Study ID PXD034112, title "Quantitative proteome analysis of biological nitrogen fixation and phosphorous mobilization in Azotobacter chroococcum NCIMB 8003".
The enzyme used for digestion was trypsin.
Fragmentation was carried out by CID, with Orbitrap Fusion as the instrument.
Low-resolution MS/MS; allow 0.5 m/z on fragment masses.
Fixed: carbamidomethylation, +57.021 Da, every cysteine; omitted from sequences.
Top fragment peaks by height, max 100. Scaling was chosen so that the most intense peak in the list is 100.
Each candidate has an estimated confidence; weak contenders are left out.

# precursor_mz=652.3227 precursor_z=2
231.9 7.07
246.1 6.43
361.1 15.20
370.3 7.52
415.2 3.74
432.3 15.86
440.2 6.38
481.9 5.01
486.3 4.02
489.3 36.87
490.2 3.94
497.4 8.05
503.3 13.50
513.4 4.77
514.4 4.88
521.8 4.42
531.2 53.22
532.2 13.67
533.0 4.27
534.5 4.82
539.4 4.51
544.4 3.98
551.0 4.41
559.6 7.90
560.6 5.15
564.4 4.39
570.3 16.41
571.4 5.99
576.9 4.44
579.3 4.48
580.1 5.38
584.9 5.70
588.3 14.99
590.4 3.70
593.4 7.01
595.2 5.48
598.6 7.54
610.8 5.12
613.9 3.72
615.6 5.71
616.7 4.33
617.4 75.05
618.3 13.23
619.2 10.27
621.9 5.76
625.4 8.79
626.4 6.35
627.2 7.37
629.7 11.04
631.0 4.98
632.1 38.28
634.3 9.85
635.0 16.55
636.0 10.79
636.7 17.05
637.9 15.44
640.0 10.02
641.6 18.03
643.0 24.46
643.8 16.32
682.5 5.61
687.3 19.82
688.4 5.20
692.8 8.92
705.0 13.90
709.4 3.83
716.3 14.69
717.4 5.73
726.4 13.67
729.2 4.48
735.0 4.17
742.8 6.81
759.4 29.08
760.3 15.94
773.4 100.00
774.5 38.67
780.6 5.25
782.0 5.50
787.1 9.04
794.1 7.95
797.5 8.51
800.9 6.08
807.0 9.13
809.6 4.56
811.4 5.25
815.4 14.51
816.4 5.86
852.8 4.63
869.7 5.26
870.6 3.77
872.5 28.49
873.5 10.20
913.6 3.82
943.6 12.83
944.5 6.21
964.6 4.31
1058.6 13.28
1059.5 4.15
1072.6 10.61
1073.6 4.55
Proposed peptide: ACEAVGVQGWAR (confidence 0.99)
PTMs: only the fixed ones
Molecular formula: C55H86N18O17S
Monoisotopic mass: 1302.6139 Da
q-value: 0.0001
Order taken from the database: A1-C2, G9-W10, A11-R12
Fragment ions: 246.1: y2 | 361.1: b3 | 432.3: y3 or b4 | 489.3: y4 | 490.2: y4+i | 503.3: a5 | 531.2: b5 | 532.2: b5+i | 570.3: b6-H2O | 571.4: b6-H2O+i | 588.3: b6 | 617.4: y5 | 618.3: y5+i | 687.3: b7 | 688.4: b7+i | 716.3: y6 | 717.4: y6+i | 773.4: y7 | 774.5: y7+i | 815.4: b8 | 816.4: b8+i | 872.5: y8 | 873.5: y8+i | 943.6: y9 | 944.5: y9+i | 1058.6: b10 | 1059.5: b10+i | 1072.6: y10 | 1073.6: y10+i